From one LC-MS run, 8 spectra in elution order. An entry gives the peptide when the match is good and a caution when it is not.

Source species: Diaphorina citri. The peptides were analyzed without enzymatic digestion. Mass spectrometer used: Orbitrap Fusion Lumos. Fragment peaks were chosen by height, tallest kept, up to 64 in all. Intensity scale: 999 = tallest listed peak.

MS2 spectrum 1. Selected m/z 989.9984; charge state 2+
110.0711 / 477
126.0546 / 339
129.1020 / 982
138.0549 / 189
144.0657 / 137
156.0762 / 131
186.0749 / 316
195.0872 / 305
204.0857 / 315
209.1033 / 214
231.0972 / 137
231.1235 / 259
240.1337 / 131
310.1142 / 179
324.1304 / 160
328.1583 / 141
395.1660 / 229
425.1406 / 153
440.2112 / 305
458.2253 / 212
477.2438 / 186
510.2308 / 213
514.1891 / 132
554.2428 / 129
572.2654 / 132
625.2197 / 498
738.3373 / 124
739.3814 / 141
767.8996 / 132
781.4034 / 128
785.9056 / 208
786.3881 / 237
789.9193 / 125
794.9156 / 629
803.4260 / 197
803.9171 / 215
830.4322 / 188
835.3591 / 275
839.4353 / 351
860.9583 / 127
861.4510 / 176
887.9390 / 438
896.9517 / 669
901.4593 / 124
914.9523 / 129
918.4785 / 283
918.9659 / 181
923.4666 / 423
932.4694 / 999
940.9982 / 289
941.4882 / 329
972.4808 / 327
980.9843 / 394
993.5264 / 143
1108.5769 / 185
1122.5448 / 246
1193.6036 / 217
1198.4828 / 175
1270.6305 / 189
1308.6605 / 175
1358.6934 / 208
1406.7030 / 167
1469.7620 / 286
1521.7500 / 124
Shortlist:
1) EEKANVAEKRDAKHADAP, probability 0.99
Calculated monoisotopic mass: 1977.9868 Da
Error: -2.3 ppm
Intensity explained: 45%
Source protein: Keratin-associated protein 19-2-like isoform X1 (LOC103514844, A0A1S4EIP7)
Neutral mass: 1977.982 Da
Assigned peaks:
110.0711 / 477 (imm. H)
126.0546 / 339 (unassigned)
129.1020 / 982 (unassigned)
138.0549 / 189 (unassigned)
144.0657 / 137 (unassigned)
156.0762 / 131 (unassigned)
186.0749 / 316 (unassigned)
195.0872 / 305 (unassigned)
204.0857 / 315 (unassigned)
209.1033 / 214 (int(HA))
231.0972 / 137 (a2)
231.1235 / 259 (unassigned)
240.1337 / 131 (unassigned)
310.1142 / 179 (unassigned)
324.1304 / 160 (int(HAD))
328.1583 / 141 (unassigned)
395.1660 / 229 (int(HADA))
425.1406 / 153 (unassigned)
440.2112 / 305 (b4-H2O)
458.2253 / 212 (b4)
477.2438 / 186 (unassigned)
510.2308 / 213 (y5)
514.1891 / 132 (unassigned)
554.2428 / 129 (unassigned)
572.2654 / 132 (b5)
625.2197 / 498 (unassigned)
738.3373 / 124 (unassigned)
739.3814 / 141 (unassigned)
767.8996 / 132 (unassigned)
781.4034 / 128 (unassigned)
785.9056 / 208 (unassigned)
786.3881 / 237 (unassigned)
789.9193 / 125 (unassigned)
794.9156 / 629 (b14-H2O 2+)
803.4260 / 197 (unassigned)
803.9171 / 215 (b14 2+)
830.4322 / 188 (b15-H2O 2+)
835.3591 / 275 (unassigned)
839.4353 / 351 (b15 2+)
860.9583 / 127 (y16 2+)
861.4510 / 176 (unassigned)
887.9390 / 438 (b16-H2O 2+)
896.9517 / 669 (b16 2+)
901.4593 / 124 (unassigned)
914.9523 / 129 (unassigned)
918.4785 / 283 (unassigned)
918.9659 / 181 (unassigned)
923.4666 / 423 (b17-H2O 2+)
932.4694 / 999 (b17 2+)
940.9982 / 289 (unassigned)
941.4882 / 329 (unassigned)
972.4808 / 327 (unassigned)
980.9843 / 394 (precursor-H2O 2+)
993.5264 / 143 (unassigned)
1108.5769 / 185 (y10)
1122.5448 / 246 (unassigned)
1193.6036 / 217 (unassigned)
1198.4828 / 175 (unassigned)
1270.6305 / 189 (b11)
1308.6605 / 175 (y12)
1358.6934 / 208 (unassigned)
1406.7030 / 167 (unassigned)
1469.7620 / 286 (b13)
1521.7500 / 124 (y14)

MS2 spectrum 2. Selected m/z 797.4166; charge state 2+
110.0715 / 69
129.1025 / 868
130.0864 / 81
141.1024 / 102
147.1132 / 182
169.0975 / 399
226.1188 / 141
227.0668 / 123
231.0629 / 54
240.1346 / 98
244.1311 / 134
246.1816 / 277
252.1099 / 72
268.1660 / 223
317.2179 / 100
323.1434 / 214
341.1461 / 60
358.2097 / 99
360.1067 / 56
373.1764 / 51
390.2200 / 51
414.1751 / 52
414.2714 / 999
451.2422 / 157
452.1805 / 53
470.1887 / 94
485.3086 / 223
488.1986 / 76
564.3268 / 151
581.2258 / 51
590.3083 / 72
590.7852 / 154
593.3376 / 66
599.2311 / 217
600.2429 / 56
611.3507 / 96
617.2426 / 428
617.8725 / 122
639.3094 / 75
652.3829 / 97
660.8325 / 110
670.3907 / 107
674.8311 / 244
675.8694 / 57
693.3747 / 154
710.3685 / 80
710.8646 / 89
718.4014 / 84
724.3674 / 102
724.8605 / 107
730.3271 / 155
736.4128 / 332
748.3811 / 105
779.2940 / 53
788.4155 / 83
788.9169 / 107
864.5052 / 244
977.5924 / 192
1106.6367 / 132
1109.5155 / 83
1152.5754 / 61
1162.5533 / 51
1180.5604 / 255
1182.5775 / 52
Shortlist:
1) [+42.0106]-SDDKELKGGHAPAVK, probability 0.99
Calculated monoisotopic mass: 1592.8158 Da
Error: +1.8 ppm
Intensity explained: 74%
Source protein: Death-associated protein 1 (LOC103518836, A0A1S3DJB6)
Neutral mass: 1592.819 Da
Assigned peaks:
110.0715 / 69 (imm. H)
129.1025 / 868 (y1-H2O)
130.0864 / 81 (y1-NH3)
141.1024 / 102 (int(AP-CO))
147.1132 / 182 (y1)
169.0975 / 399 (int(AP))
226.1188 / 141 (unassigned)
227.0668 / 123 (b2-H2O)
231.0629 / 54 (int(DD))
240.1346 / 98 (int(APA))
244.1311 / 134 (int(DK))
246.1816 / 277 (y2)
252.1099 / 72 (int(GGH))
268.1660 / 223 (int(PAV))
317.2179 / 100 (y3)
323.1434 / 214 (unassigned)
341.1461 / 60 (unassigned)
358.2097 / 99 (unassigned)
360.1067 / 56 (b3)
373.1764 / 51 (unassigned)
390.2200 / 51 (unassigned)
414.1751 / 52 (unassigned)
414.2714 / 999 (y4)
451.2422 / 157 (unassigned)
452.1805 / 53 (unassigned)
470.1887 / 94 (b4-H2O)
485.3086 / 223 (y5)
488.1986 / 76 (b4)
564.3268 / 151 (unassigned)
581.2258 / 51 (unassigned)
590.3083 / 72 (unassigned)
590.7852 / 154 (b11 2+)
593.3376 / 66 (unassigned)
599.2311 / 217 (b5-H2O)
600.2429 / 56 (unassigned)
611.3507 / 96 (unassigned)
617.2426 / 428 (b5)
617.8725 / 122 (y12 2+)
639.3094 / 75 (b12 2+)
652.3829 / 97 (unassigned)
660.8325 / 110 (unassigned)
670.3907 / 107 (unassigned)
674.8311 / 244 (b13 2+)
675.8694 / 57 (unassigned)
693.3747 / 154 (unassigned)
710.3685 / 80 (unassigned)
710.8646 / 89 (unassigned)
718.4014 / 84 (unassigned)
724.3674 / 102 (b14 2+)
724.8605 / 107 (unassigned)
730.3271 / 155 (b6)
736.4128 / 332 (y8)
748.3811 / 105 (unassigned)
779.2940 / 53 (unassigned)
788.4155 / 83 (precursor-H2O 2+)
788.9169 / 107 (precursor-H2O 2+ M+1)
864.5052 / 244 (y9)
977.5924 / 192 (y10)
1106.6367 / 132 (y11)
1109.5155 / 83 (b10)
1152.5754 / 61 (unassigned)
1162.5533 / 51 (b11-H2O)
1180.5604 / 255 (b11)
1182.5775 / 52 (unassigned)

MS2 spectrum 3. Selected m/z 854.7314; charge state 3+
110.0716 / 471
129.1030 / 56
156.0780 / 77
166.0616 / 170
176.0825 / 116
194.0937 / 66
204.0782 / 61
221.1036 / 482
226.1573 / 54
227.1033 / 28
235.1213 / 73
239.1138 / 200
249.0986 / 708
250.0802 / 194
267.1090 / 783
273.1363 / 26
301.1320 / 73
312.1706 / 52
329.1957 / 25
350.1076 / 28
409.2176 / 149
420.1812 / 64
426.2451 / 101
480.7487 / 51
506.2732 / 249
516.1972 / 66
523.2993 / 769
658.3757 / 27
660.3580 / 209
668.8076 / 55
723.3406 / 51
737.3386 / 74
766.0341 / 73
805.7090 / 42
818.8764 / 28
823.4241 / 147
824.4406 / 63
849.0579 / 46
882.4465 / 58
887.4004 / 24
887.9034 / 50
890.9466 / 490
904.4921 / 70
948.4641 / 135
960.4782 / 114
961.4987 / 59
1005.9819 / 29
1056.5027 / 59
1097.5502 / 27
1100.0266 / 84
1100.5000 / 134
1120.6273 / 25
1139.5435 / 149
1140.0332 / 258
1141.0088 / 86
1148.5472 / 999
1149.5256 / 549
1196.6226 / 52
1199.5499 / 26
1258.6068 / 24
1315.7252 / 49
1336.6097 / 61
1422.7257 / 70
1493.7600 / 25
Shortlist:
1) EHPSTDDMRAPEVHHYHPPPRG, probability 0.99
Calculated monoisotopic mass: 2561.1618 Da
Error: +4.1 ppm
Intensity explained: 70%
Source protein: Uncharacterized protein LOC103524647 isoform X1 (LOC103524647, A0A1S3DUM4)
Neutral mass: 2561.172 Da
Assigned peaks:
110.0716 / 471 (imm. H)
129.1030 / 56 (unassigned)
156.0780 / 77 (unassigned)
166.0616 / 170 (unassigned)
176.0825 / 116 (unassigned)
194.0937 / 66 (unassigned)
204.0782 / 61 (unassigned)
221.1036 / 482 (unassigned)
226.1573 / 54 (unassigned)
227.1033 / 28 (int(PE))
235.1213 / 73 (int(HP))
239.1138 / 200 (a2)
249.0986 / 708 (b2-H2O)
250.0802 / 194 (unassigned)
267.1090 / 783 (b2)
273.1363 / 26 (int(HY-CO))
301.1320 / 73 (int(HY))
312.1706 / 52 (y3-NH3)
329.1957 / 25 (y3)
350.1076 / 28 (unassigned)
409.2176 / 149 (y4-NH3)
420.1812 / 64 (unassigned)
426.2451 / 101 (y4)
480.7487 / 51 (y8 2+)
506.2732 / 249 (y5-NH3)
516.1972 / 66 (int(PSTDD))
523.2993 / 769 (y5)
658.3757 / 27 (unassigned)
660.3580 / 209 (y6)
668.8076 / 55 (unassigned)
723.3406 / 51 (unassigned)
737.3386 / 74 (unassigned)
766.0341 / 73 (y20 3+)
805.7090 / 42 (unassigned)
818.8764 / 28 (unassigned)
823.4241 / 147 (y7)
824.4406 / 63 (unassigned)
849.0579 / 46 (precursor-NH3 3+)
882.4465 / 58 (y15-NH3 2+)
887.4004 / 24 (unassigned)
887.9034 / 50 (unassigned)
890.9466 / 490 (y15 2+)
904.4921 / 70 (unassigned)
948.4641 / 135 (y16 2+)
960.4782 / 114 (y8)
961.4987 / 59 (unassigned)
1005.9819 / 29 (y17 2+)
1056.5027 / 59 (y18 2+)
1097.5502 / 27 (y9)
1100.0266 / 84 (y19 2+)
1100.5000 / 134 (unassigned)
1120.6273 / 25 (unassigned)
1139.5435 / 149 (y20-H2O 2+)
1140.0332 / 258 (y20-NH3 2+)
1141.0088 / 86 (unassigned)
1148.5472 / 999 (y20 2+)
1149.5256 / 549 (unassigned)
1196.6226 / 52 (y10)
1199.5499 / 26 (unassigned)
1258.6068 / 24 (unassigned)
1315.7252 / 49 (unassigned)
1336.6097 / 61 (unassigned)
1422.7257 / 70 (y12)
1493.7600 / 25 (y13)

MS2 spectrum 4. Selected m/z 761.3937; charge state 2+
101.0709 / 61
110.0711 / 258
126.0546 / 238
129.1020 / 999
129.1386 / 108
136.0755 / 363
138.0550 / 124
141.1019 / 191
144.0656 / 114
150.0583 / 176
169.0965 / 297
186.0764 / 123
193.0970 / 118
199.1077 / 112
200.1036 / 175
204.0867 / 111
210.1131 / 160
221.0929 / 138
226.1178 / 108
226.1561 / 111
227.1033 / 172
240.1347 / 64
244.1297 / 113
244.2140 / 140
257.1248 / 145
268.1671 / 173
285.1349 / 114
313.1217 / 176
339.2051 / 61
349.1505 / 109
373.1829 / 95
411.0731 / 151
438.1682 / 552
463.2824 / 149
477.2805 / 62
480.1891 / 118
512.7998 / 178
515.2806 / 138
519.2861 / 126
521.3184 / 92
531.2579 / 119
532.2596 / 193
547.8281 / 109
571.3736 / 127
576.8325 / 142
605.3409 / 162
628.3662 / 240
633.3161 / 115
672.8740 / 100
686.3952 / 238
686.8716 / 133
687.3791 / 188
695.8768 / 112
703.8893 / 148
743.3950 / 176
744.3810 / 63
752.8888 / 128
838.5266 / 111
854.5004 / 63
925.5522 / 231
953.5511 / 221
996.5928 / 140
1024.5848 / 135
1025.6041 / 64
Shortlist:
1) DTRKGKPAVAQGYM, probability 0.99
Calculated monoisotopic mass: 1520.7769 Da
Error: -2.7 ppm
Intensity explained: 32%
Source protein: Proteoglycan 4-like (LOC103524980, A0A3Q0INY9)
Neutral mass: 1520.773 Da
Assigned peaks:
101.0709 / 61 (imm. Q)
110.0711 / 258 (unassigned)
126.0546 / 238 (unassigned)
129.1020 / 999 (unassigned)
129.1386 / 108 (unassigned)
136.0755 / 363 (imm. Y)
138.0550 / 124 (unassigned)
141.1019 / 191 (unassigned)
144.0656 / 114 (unassigned)
150.0583 / 176 (y1)
169.0965 / 297 (unassigned)
186.0764 / 123 (unassigned)
193.0970 / 118 (unassigned)
199.1077 / 112 (unassigned)
200.1036 / 175 (unassigned)
204.0867 / 111 (unassigned)
210.1131 / 160 (unassigned)
221.0929 / 138 (unassigned)
226.1178 / 108 (unassigned)
226.1561 / 111 (unassigned)
227.1033 / 172 (unassigned)
240.1347 / 64 (unassigned)
244.1297 / 113 (unassigned)
244.2140 / 140 (unassigned)
257.1248 / 145 (int(AQG))
268.1671 / 173 (int(PAV))
285.1349 / 114 (unassigned)
313.1217 / 176 (y2)
339.2051 / 61 (int(PAVA))
349.1505 / 109 (int(QGY))
373.1829 / 95 (b3)
411.0731 / 151 (unassigned)
438.1682 / 552 (unassigned)
463.2824 / 149 (unassigned)
477.2805 / 62 (b9 2+)
480.1891 / 118 (y4-H2O)
512.7998 / 178 (b10 2+)
515.2806 / 138 (unassigned)
519.2861 / 126 (unassigned)
521.3184 / 92 (unassigned)
531.2579 / 119 (unassigned)
532.2596 / 193 (unassigned)
547.8281 / 109 (unassigned)
571.3736 / 127 (unassigned)
576.8325 / 142 (b11 2+)
605.3409 / 162 (b12 2+)
628.3662 / 240 (unassigned)
633.3161 / 115 (unassigned)
672.8740 / 100 (unassigned)
686.3952 / 238 (b6)
686.8716 / 133 (b13 2+)
687.3791 / 188 (b13 2+ M+1)
695.8768 / 112 (unassigned)
703.8893 / 148 (y13 2+)
743.3950 / 176 (unassigned)
744.3810 / 63 (unassigned)
752.8888 / 128 (precursor-NH3 2+)
838.5266 / 111 (unassigned)
854.5004 / 63 (unassigned)
925.5522 / 231 (unassigned)
953.5511 / 221 (b9)
996.5928 / 140 (a10)
1024.5848 / 135 (b10)
1025.6041 / 64 (unassigned)

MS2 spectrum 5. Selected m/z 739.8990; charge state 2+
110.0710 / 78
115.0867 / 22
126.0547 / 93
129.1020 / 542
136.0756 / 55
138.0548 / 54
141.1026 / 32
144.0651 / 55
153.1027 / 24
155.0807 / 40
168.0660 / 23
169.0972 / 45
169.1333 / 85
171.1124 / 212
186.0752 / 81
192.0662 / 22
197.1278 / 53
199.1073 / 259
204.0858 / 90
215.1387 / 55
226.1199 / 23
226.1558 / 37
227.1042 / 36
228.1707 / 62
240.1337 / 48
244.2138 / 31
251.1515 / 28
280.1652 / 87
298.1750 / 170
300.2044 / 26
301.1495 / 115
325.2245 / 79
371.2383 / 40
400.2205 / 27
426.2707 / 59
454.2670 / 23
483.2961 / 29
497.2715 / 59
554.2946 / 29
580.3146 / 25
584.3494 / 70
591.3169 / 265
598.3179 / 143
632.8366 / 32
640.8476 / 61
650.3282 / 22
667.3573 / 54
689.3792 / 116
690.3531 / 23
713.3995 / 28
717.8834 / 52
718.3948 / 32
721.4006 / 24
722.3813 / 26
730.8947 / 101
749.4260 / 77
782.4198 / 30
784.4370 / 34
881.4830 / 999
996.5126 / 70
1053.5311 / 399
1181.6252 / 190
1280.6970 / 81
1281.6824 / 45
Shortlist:
1) TPVKGDPAENVRPV, probability 0.99
Calculated monoisotopic mass: 1477.7889 Da
Error: -3.7 ppm
Intensity explained: 67%
Source protein: Dormancy-associated protein 2-like isoform X1 (LOC103515838, A0A1S3DC73)
Neutral mass: 1477.783 Da
Assigned peaks:
110.0710 / 78 (unassigned)
115.0867 / 22 (unassigned)
126.0547 / 93 (unassigned)
129.1020 / 542 (unassigned)
136.0756 / 55 (unassigned)
138.0548 / 54 (unassigned)
141.1026 / 32 (int(PA-CO))
144.0651 / 55 (unassigned)
153.1027 / 24 (unassigned)
155.0807 / 40 (unassigned)
168.0660 / 23 (unassigned)
169.0972 / 45 (int(PA))
169.1333 / 85 (unassigned)
171.1124 / 212 (a2)
186.0752 / 81 (unassigned)
192.0662 / 22 (unassigned)
197.1278 / 53 (y2-H2O)
199.1073 / 259 (b2)
204.0858 / 90 (unassigned)
215.1387 / 55 (y2)
226.1199 / 23 (unassigned)
226.1558 / 37 (unassigned)
227.1042 / 36 (unassigned)
228.1707 / 62 (int(VK))
240.1337 / 48 (unassigned)
244.2138 / 31 (unassigned)
251.1515 / 28 (unassigned)
280.1652 / 87 (b3-H2O)
298.1750 / 170 (b3)
300.2044 / 26 (unassigned)
301.1495 / 115 (int(KGD))
325.2245 / 79 (int(PVK))
371.2383 / 40 (y3)
400.2205 / 27 (int(VKGD))
426.2707 / 59 (b4)
454.2670 / 23 (unassigned)
483.2961 / 29 (b5)
497.2715 / 59 (int(PVKGD))
554.2946 / 29 (unassigned)
580.3146 / 25 (b6-H2O)
584.3494 / 70 (y5)
591.3169 / 265 (y11 2+)
598.3179 / 143 (b6)
632.8366 / 32 (b12 2+)
640.8476 / 61 (y12 2+)
650.3282 / 22 (unassigned)
667.3573 / 54 (unassigned)
689.3792 / 116 (y13 2+)
690.3531 / 23 (unassigned)
713.3995 / 28 (y6)
717.8834 / 52 (unassigned)
718.3948 / 32 (unassigned)
721.4006 / 24 (unassigned)
722.3813 / 26 (unassigned)
730.8947 / 101 (precursor-H2O 2+)
749.4260 / 77 (unassigned)
782.4198 / 30 (unassigned)
784.4370 / 34 (y7)
881.4830 / 999 (y8)
996.5126 / 70 (y9)
1053.5311 / 399 (y10)
1181.6252 / 190 (y11)
1280.6970 / 81 (y12)
1281.6824 / 45 (unassigned)

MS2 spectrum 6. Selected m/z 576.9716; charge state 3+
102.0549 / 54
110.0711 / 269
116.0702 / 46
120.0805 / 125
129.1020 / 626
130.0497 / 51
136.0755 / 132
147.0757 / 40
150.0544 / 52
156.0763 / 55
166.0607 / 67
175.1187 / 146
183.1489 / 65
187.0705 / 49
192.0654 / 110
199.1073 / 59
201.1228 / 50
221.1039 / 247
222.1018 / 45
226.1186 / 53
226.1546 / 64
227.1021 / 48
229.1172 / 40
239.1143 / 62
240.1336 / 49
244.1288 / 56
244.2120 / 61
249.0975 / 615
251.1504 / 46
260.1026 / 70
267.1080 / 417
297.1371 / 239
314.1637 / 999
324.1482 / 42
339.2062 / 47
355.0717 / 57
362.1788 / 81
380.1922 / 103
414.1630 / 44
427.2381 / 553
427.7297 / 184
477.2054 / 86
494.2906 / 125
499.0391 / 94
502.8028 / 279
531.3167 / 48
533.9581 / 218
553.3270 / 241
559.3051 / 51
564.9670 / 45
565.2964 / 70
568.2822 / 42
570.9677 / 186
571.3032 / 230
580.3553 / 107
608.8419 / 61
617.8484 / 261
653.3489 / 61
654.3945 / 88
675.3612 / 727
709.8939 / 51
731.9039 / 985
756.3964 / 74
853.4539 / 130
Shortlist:
1) EHLDETPPRPTPALR, probability 0.99
Calculated monoisotopic mass: 1727.8955 Da
Error: -1.5 ppm
Intensity explained: 52%
Source protein: Uncharacterized protein LOC103506515 (LOC103506515, A0A3Q0IRV1)
Neutral mass: 1727.893 Da
Assigned peaks:
102.0549 / 54 (a1)
110.0711 / 269 (imm. H)
116.0702 / 46 (unassigned)
120.0805 / 125 (unassigned)
129.1020 / 626 (unassigned)
130.0497 / 51 (unassigned)
136.0755 / 132 (unassigned)
147.0757 / 40 (unassigned)
150.0544 / 52 (unassigned)
156.0763 / 55 (unassigned)
166.0607 / 67 (unassigned)
175.1187 / 146 (y1)
183.1489 / 65 (unassigned)
187.0705 / 49 (unassigned)
192.0654 / 110 (unassigned)
199.1073 / 59 (int(TP))
201.1228 / 50 (int(LD-CO))
221.1039 / 247 (unassigned)
222.1018 / 45 (unassigned)
226.1186 / 53 (unassigned)
226.1546 / 64 (unassigned)
227.1021 / 48 (unassigned)
229.1172 / 40 (int(LD))
239.1143 / 62 (a2)
240.1336 / 49 (unassigned)
244.1288 / 56 (unassigned)
244.2120 / 61 (unassigned)
249.0975 / 615 (b2-H2O)
251.1504 / 46 (int(HL))
260.1026 / 70 (unassigned)
267.1080 / 417 (b2)
297.1371 / 239 (unassigned)
314.1637 / 999 (unassigned)
324.1482 / 42 (unassigned)
339.2062 / 47 (unassigned)
355.0717 / 57 (unassigned)
362.1788 / 81 (b3-H2O)
380.1922 / 103 (b3)
414.1630 / 44 (unassigned)
427.2381 / 553 (unassigned)
427.7297 / 184 (unassigned)
477.2054 / 86 (b4-H2O)
494.2906 / 125 (y9-NH3 2+)
499.0391 / 94 (unassigned)
502.8028 / 279 (y9 2+)
531.3167 / 48 (unassigned)
533.9581 / 218 (y14 3+)
553.3270 / 241 (y10 2+)
559.3051 / 51 (unassigned)
564.9670 / 45 (unassigned)
565.2964 / 70 (unassigned)
568.2822 / 42 (unassigned)
570.9677 / 186 (precursor-H2O 3+)
571.3032 / 230 (precursor-H2O 3+ M+1)
580.3553 / 107 (unassigned)
608.8419 / 61 (y11-H2O 2+)
617.8484 / 261 (y11 2+)
653.3489 / 61 (unassigned)
654.3945 / 88 (y6)
675.3612 / 727 (y12 2+)
709.8939 / 51 (unassigned)
731.9039 / 985 (y13 2+)
756.3964 / 74 (unassigned)
853.4539 / 130 (unassigned)

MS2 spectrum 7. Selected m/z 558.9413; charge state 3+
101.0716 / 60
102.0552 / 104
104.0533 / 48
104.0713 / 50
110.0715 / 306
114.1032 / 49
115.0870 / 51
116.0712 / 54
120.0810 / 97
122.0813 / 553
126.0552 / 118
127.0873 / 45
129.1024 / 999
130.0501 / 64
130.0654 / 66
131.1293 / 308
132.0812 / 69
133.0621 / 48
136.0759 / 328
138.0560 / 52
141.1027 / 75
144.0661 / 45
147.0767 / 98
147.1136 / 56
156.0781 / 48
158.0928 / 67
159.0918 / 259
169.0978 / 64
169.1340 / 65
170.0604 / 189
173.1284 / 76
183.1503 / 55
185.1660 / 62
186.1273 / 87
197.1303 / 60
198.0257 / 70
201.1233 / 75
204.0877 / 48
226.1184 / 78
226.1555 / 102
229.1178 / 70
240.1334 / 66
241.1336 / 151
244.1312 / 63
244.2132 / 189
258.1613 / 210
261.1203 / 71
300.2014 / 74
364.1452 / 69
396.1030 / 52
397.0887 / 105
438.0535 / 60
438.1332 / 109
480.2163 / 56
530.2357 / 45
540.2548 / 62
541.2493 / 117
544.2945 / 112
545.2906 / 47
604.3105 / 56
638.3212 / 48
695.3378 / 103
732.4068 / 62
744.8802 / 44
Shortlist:
1) WVNADDLEKNKTNQ, probability 0.90
Calculated monoisotopic mass: 1673.8009 Da
Error: +0.7 ppm
Intensity explained: 17%
Source protein: NADH dehydrogenase [ubiquinone] 1 alpha subcomplex subunit 11 (LOC103506691, A0A1S3CWM4)
Neutral mass: 1673.802 Da
Assigned peaks:
101.0716 / 60 (imm. Q)
102.0552 / 104 (imm. E)
104.0533 / 48 (unassigned)
104.0713 / 50 (unassigned)
110.0715 / 306 (unassigned)
114.1032 / 49 (unassigned)
115.0870 / 51 (unassigned)
116.0712 / 54 (unassigned)
120.0810 / 97 (unassigned)
122.0813 / 553 (unassigned)
126.0552 / 118 (unassigned)
127.0873 / 45 (unassigned)
129.1024 / 999 (unassigned)
130.0501 / 64 (y1-NH3)
130.0654 / 66 (unassigned)
131.1293 / 308 (unassigned)
132.0812 / 69 (unassigned)
133.0621 / 48 (unassigned)
136.0759 / 328 (unassigned)
138.0560 / 52 (unassigned)
141.1027 / 75 (unassigned)
144.0661 / 45 (unassigned)
147.0767 / 98 (y1)
147.1136 / 56 (unassigned)
156.0781 / 48 (unassigned)
158.0928 / 67 (unassigned)
159.0918 / 259 (imm. W)
169.0978 / 64 (unassigned)
169.1340 / 65 (unassigned)
170.0604 / 189 (unassigned)
173.1284 / 76 (unassigned)
183.1503 / 55 (unassigned)
185.1660 / 62 (unassigned)
186.1273 / 87 (unassigned)
197.1303 / 60 (unassigned)
198.0257 / 70 (unassigned)
201.1233 / 75 (unassigned)
204.0877 / 48 (unassigned)
226.1184 / 78 (unassigned)
226.1555 / 102 (unassigned)
229.1178 / 70 (unassigned)
240.1334 / 66 (unassigned)
241.1336 / 151 (unassigned)
244.1312 / 63 (unassigned)
244.2132 / 189 (unassigned)
258.1613 / 210 (a2)
261.1203 / 71 (y2)
300.2014 / 74 (unassigned)
364.1452 / 69 (unassigned)
396.1030 / 52 (unassigned)
397.0887 / 105 (unassigned)
438.0535 / 60 (unassigned)
438.1332 / 109 (unassigned)
480.2163 / 56 (unassigned)
530.2357 / 45 (unassigned)
540.2548 / 62 (unassigned)
541.2493 / 117 (unassigned)
544.2945 / 112 (unassigned)
545.2906 / 47 (y9 2+)
604.3105 / 56 (y5)
638.3212 / 48 (y11 2+)
695.3378 / 103 (y12 2+)
732.4068 / 62 (y6)
744.8802 / 44 (y13 2+)

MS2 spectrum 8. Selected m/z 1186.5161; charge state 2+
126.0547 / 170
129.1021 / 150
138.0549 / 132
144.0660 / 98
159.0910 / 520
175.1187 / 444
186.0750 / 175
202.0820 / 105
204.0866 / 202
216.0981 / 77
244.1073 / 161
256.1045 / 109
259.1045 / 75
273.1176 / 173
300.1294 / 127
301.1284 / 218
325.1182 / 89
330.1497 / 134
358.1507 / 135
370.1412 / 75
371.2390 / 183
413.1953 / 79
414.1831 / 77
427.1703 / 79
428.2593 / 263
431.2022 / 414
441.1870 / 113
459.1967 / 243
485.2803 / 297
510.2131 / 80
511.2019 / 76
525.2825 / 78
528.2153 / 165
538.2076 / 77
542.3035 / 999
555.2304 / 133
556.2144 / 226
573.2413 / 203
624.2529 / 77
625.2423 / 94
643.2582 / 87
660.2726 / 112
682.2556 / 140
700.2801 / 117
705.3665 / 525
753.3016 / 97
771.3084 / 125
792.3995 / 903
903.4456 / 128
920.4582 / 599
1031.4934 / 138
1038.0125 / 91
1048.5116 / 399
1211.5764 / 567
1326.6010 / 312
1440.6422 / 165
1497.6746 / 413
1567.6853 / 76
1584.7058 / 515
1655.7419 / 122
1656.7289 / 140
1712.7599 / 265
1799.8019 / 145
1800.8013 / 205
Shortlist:
1) WSAGGGNNSSDYQQQSYGGGPVR, probability 0.60
2) WSAGGNGNSSDYQQQSYGGGPVR, probability 0.25
Neutral mass: 2371.018 Da
Assigned peaks for the leading candidate:
126.0547 / 170 (unassigned)
129.1021 / 150 (unassigned)
138.0549 / 132 (unassigned)
144.0660 / 98 (unassigned)
159.0910 / 520 (imm. W)
175.1187 / 444 (y1)
186.0750 / 175 (unassigned)
202.0820 / 105 (int(NS))
204.0866 / 202 (unassigned)
216.0981 / 77 (int(QS))
244.1073 / 161 (unassigned)
256.1045 / 109 (b2-H2O)
259.1045 / 75 (unassigned)
273.1176 / 173 (int(SAGG))
300.1294 / 127 (unassigned)
301.1284 / 218 (unassigned)
325.1182 / 89 (unassigned)
330.1497 / 134 (unassigned)
358.1507 / 135 (unassigned)
370.1412 / 75 (unassigned)
371.2390 / 183 (y3)
413.1953 / 79 (unassigned)
414.1831 / 77 (unassigned)
427.1703 / 79 (unassigned)
428.2593 / 263 (y4)
431.2022 / 414 (a5)
441.1870 / 113 (b5-H2O)
459.1967 / 243 (b5)
485.2803 / 297 (y5)
510.2131 / 80 (unassigned)
511.2019 / 76 (unassigned)
525.2825 / 78 (y6-NH3)
528.2153 / 165 (unassigned)
538.2076 / 77 (unassigned)
542.3035 / 999 (y6)
555.2304 / 133 (unassigned)
556.2144 / 226 (unassigned)
573.2413 / 203 (unassigned)
624.2529 / 77 (unassigned)
625.2423 / 94 (unassigned)
643.2582 / 87 (unassigned)
660.2726 / 112 (unassigned)
682.2556 / 140 (unassigned)
700.2801 / 117 (unassigned)
705.3665 / 525 (y7)
753.3016 / 97 (unassigned)
771.3084 / 125 (unassigned)
792.3995 / 903 (y8)
903.4456 / 128 (unassigned)
920.4582 / 599 (y9)
1031.4934 / 138 (y10-NH3)
1038.0125 / 91 (unassigned)
1048.5116 / 399 (y10)
1211.5764 / 567 (unassigned)
1326.6010 / 312 (unassigned)
1440.6422 / 165 (unassigned)
1497.6746 / 413 (unassigned)
1567.6853 / 76 (unassigned)
1584.7058 / 515 (unassigned)
1655.7419 / 122 (unassigned)
1656.7289 / 140 (unassigned)
1712.7599 / 265 (unassigned)
1799.8019 / 145 (unassigned)
1800.8013 / 205 (unassigned)